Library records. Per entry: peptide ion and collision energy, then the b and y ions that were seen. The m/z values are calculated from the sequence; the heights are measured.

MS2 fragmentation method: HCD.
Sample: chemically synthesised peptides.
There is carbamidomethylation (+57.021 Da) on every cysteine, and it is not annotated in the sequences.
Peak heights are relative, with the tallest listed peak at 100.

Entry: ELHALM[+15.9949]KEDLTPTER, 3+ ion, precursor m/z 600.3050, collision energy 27
175.1190, 7 = y1+; 243.1339, 3 = b2+; 251.6346, 15 = y4++; 302.1585, 5 = y5++; 380.1928, 22 = b3+; 405.2092, 4 = y3+; 420.2258, 2 = b7++; 451.2299, 8 = b4+; 484.7471, 11 = b8++; 502.2620, 100 = y4+
542.2606, 13 = b9++; 544.7828, 6 = y9++; 564.3140, 6 = b5+; 598.8026, 10 = b10++; 603.3097, 49 = y5+; 618.3005, 8 = y10++; 649.3265, 10 = b11++; 674.8425, 14 = y11++; 710.3610, 39 = y12++; 711.3494, 15 = b6+
716.3937, 24 = y6+; 778.8905, 22 = y13++; 812.8980, 1 = b14++; 831.4207, 29 = y7+; 839.4444, 2 = b7+; 960.4633, 12 = y8+; 1088.5582, 3 = y9+; 1297.6456, 1 = b11+

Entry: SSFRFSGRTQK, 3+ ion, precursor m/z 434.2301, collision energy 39
147.1128, 100 = y1+; 175.0713, 24 = b2+; 239.6241, 3 = b4++; 275.1714, 44 = y2+; 322.1397, 4 = b3+; 463.2356, 26 = b8++; 478.2408, 16 = b4+; 490.2752, 20 = y8++; 513.7594, 10 = b9++; 563.8094, 77 = y9++
577.7887, 18 = b10++; 589.3416, 16 = y5+; 607.3254, 89 = y10++; 625.3093, 9 = b5+; 676.3737, 32 = y6+; 712.3413, 6 = b6+; 823.4421, 44 = y7+

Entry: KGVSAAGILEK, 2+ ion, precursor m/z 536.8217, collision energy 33
147.1128, 66 = y1+; 186.1237, 15 = b2+; 276.1554, 46 = y2+; 285.1921, 27 = b3+; 286.1635, 2 = b7++; 342.7056, 2 = b8++; 372.2242, 15 = b4+; 389.2395, 52 = y3+; 443.2613, 7 = b5+; 444.2635, 3 = y9++
502.3235, 8 = y4+; 514.2984, 14 = b6+; 559.3450, 26 = y5+; 571.3198, 49 = b7+; 630.3821, 28 = y6+; 684.4039, 98 = b8+; 701.4192, 26 = y7+; 788.4512, 78 = y8+; 797.4880, 43 = b9+; 887.5197, 25 = y9+
926.5306, 28 = b10+; 944.5411, 100 = y10+

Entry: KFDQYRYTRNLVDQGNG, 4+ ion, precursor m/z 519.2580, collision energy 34
190.0822, 9 = y2+; 276.1707, 4 = b2+; 391.1976, 7 = b3+; 420.2158, 3 = b9+++; 458.2301, 8 = b10+++; 495.9247, 22 = b11+++; 519.2562, 79 = b4+; 519.2586, 79 = y13+++; 528.9476, 22 = b12+++; 561.9448, 51 = y14+++
567.2899, 100 = b13+++; 609.9761, 23 = b14+++; 628.9832, 19 = b15+++; 629.8200, 7 = b9++; 682.3195, 12 = b5+; 686.8415, 16 = b10++; 743.3835, 8 = b11++; 838.4206, 6 = b6+; 842.4135, 12 = y14++; 850.4312, 24 = b13++
942.9712, 4 = b15++

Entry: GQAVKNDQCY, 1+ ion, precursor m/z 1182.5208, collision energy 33
186.0873, 33 = b2+; 257.1244, 100 = b3+; 342.1118, 8 = y2+; 356.1928, 33 = b4+; 598.3307, 27 = b6+; 713.3577, 38 = b7+; 827.3352, 76 = y6+; 841.4163, 17 = b8+; 926.4036, 17 = y7+; 997.4407, 12 = y8+
1001.4469, 7 = b9+

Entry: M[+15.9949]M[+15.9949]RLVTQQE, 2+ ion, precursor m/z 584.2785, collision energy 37
148.0604, 52 = y1+; 276.1190, 41 = y2+; 282.6353, 27 = b4++; 295.0781, 6 = b2+; 332.1695, 21 = b5++; 382.6933, 14 = b6++; 404.1776, 2 = y3+; 446.7226, 8 = b7++; 451.1792, 23 = b3+; 505.2253, 2 = y4+
510.7519, 1 = b8++; 510.7608, 1 = y8++; 564.2632, 41 = b4+; 663.3317, 100 = b5+; 873.4789, 6 = y7+; 892.4379, 34 = b7+; 1020.4965, 2 = b8+; 1020.5143, 2 = y8+

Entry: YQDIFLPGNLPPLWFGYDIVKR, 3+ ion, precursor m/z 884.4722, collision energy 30
175.1190, 17 = y1+; 292.1292, 28 = b2+; 303.2139, 4 = y2+; 402.2823, 2 = y3+; 407.1561, 61 = b3+; 515.3664, 11 = y4+; 520.2402, 11 = b4+; 630.3933, 3 = y5+; 667.3086, 10 = b5+; 697.3850, 4 = y11++
745.9114, 100 = y12++; 780.3926, 6 = b6+; 850.4781, 10 = y7+; 936.5120, 68 = y16++; 993.0540, 14 = y17++; 997.5466, 16 = y8+; 1066.5883, 5 = y18++; 1183.6259, 10 = y9+; 1393.7627, 18 = y11+; 1490.8154, 56 = y12+
1872.0167, 4 = y16+

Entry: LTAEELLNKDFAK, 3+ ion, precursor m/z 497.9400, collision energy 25
147.1128, 7 = y1+; 183.1128, 2 = y3++; 215.1390, 24 = b2+; 218.1499, 2 = y2+; 286.1761, 2 = b3+; 361.6952, 2 = y6++; 365.2183, 5 = y3+; 415.2187, 1 = b4+; 474.7793, 3 = y8++; 539.3006, 7 = y9++
544.2613, 1 = b5+; 603.8219, 13 = y10++; 639.3405, 100 = y11++; 673.3535, 1 = b12++; 689.8643, 75 = y12++; 722.3832, 5 = y6+; 835.4672, 4 = y7+; 948.5513, 2 = y8+; 1077.5939, 3 = y9+

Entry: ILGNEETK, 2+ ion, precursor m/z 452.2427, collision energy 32
147.1128, 4 = y1+; 227.1754, 11 = b2+; 248.1605, 17 = y2+; 284.1969, 1 = b3+; 377.2031, 6 = y3+; 395.7007, 2 = y7++; 398.2398, 1 = b4+; 506.2457, 5 = y4+; 620.2886, 4 = y5+; 677.3101, 100 = y6+
790.3941, 47 = y7+

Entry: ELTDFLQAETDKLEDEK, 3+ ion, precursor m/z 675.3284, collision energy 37
147.1128, 52 = y1+; 243.1339, 46 = b2+; 276.1554, 99 = y2+; 344.1816, 3 = b3+; 381.2056, 4 = y6++; 391.1823, 44 = y3+; 438.7191, 4 = y7++; 459.2086, 11 = b4+; 489.2429, 10 = y8++; 520.2249, 44 = y4+
553.7642, 7 = y9++; 589.2828, 29 = y10++; 633.3090, 69 = y5+; 653.3121, 21 = y11++; 709.8541, 27 = y12++; 719.3610, 2 = b6+; 761.4039, 58 = y6+; 783.3883, 11 = y13++; 840.9018, 5 = y14++; 876.4309, 30 = y7+
891.4256, 4 = y15++; 977.4786, 59 = y8+; 1106.5211, 53 = y9+; 1177.5583, 100 = y10+; 1305.6168, 17 = y11+; 1418.7009, 7 = y12+

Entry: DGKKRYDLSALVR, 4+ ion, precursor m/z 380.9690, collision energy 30
137.5973, 1 = y2++; 173.0557, 1 = b2+; 175.1190, 64 = y1+; 194.1394, 8 = y3++; 274.1874, 100 = y2+; 288.4839, 4 = b7+++; 355.1892, 2 = b9+++; 374.7086, 10 = b6++; 387.2714, 65 = y3+; 429.2456, 1 = b4+
432.2221, 26 = b7++; 458.3085, 29 = y4+; 469.2806, 2 = y12+++; 488.7642, 14 = b8++; 532.2802, 21 = b9++; 545.3406, 3 = y5+; 567.7988, 25 = b10++; 863.4370, 2 = b7+

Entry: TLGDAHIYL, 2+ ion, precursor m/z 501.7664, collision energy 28
132.1019, 7 = y1+; 215.1390, 61 = b2+; 272.1605, 3 = b3+; 295.1652, 9 = y2+; 298.1454, 1 = b6++; 354.6874, 2 = b7++; 408.2493, 1 = y3+; 451.2425, 5 = y8++; 545.3082, 5 = y4+; 595.2834, 8 = b6+
616.3453, 12 = y5+; 708.3675, 8 = b7+; 731.3723, 4 = y6+; 788.3937, 100 = y7+; 871.4308, 4 = b8+; 901.4778, 9 = y8+

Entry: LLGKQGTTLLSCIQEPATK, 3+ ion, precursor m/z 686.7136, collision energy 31
147.1128, 10 = y1+; 227.1754, 20 = b2+; 248.1605, 13 = y2+; 319.1976, 4 = y3+; 337.1794, 3 = y6++; 393.7214, 2 = y7++; 400.2372, 7 = b8++; 416.2504, 100 = y4+; 456.7793, 10 = b9++; 473.7368, 8 = y8++
513.3213, 5 = b10++; 517.2527, 3 = y9++; 540.3504, 6 = b5+; 545.2930, 21 = y5+; 556.8373, 5 = b11++; 673.3515, 51 = y6+; 698.4196, 5 = b7+; 786.4356, 43 = y7+; 799.4672, 40 = b8+; 887.9720, 2 = y16++
912.5513, 41 = b9+; 916.4827, 13 = y17++; 946.4662, 33 = y8+; 973.0248, 5 = y18++; 1025.6354, 10 = b10+; 1033.4983, 75 = y9+; 1112.6674, 2 = b11+; 1146.5823, 18 = y10+; 1259.6664, 3 = y11+; 1272.6980, 2 = b12+